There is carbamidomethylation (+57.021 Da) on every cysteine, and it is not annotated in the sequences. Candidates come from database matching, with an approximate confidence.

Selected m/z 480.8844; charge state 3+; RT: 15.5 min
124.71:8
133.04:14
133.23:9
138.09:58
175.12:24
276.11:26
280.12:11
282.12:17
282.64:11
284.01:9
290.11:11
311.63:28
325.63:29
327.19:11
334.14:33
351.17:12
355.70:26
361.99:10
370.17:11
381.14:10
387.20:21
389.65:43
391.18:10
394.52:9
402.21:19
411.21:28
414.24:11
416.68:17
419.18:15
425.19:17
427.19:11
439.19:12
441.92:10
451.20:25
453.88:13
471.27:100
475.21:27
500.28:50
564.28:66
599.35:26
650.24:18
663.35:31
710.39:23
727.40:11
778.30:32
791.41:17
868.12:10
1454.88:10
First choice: SGHHCAQVLM(+15.99)ER
Est. probability: 99%
Modifications: oxidation on M10; Theoretical neutral mass: 1439.6398 Da; Mass error: -5.8 ppm; Explained intensity: 49%; Bond coverage: 8 of 11; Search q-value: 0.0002; From protein: cysteine desulfurase (sufS, A0A060HFV0); Species: Nitrososphaera viennensis; Precursor neutral mass: 1439.631 Da; Stretches of unproven order: S1-H3, M10-E11
Fragment ions: {"175.12": "y1 +R", "451.20": "y3 +M(+15.99)E", "564.28": "y4 +L", "282.64": "y4^2", "663.35": "y5 +V", "791.41": "y6 +Q", "282.12": "b3 +SGH", "419.18": "b4 +H", "290.11": "b5^2 +C", "650.24": "b6 +A", "325.63": "b6^2", "778.30": "b7 +Q", "389.65": "b7^2", "439.19": "b8^2 +V", "500.28": "y4-CH4SO", "599.35": "y5-CH4SO", "727.40": "y6-CH4SO", "387.20": "y6-H2O^2", "381.14": "b7-NH3^2", "391.18": "a4", "475.21": "parent-NH3^3", "133.04": "imm. C(cam)"}

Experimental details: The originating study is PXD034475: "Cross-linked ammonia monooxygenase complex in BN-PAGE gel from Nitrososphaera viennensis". The sample originates from Nitrososphaera viennensis EN76. Membranes from ultracentrifugation, DDM extraction, BN-PAGE; AMO band cut and cross-linked in-gel with DSSO, trypsin digestion; nano-LC (UltiMate 3000 RSLC) on Q Exactive HF-X, with or without FAIMS at CV -40/-55/-70 V. Sample conditions: strain: EN76; material: membrane protein complex (ammonia monooxygenase band); treatment: DSSO cross-linking; medium: freshwater medium with ammonium chloride and pyruvate, continuous culture; extract: DDM membrane extract, BN-PAGE band 7. The sample was digested using trypsin. Fragmentation by HCD.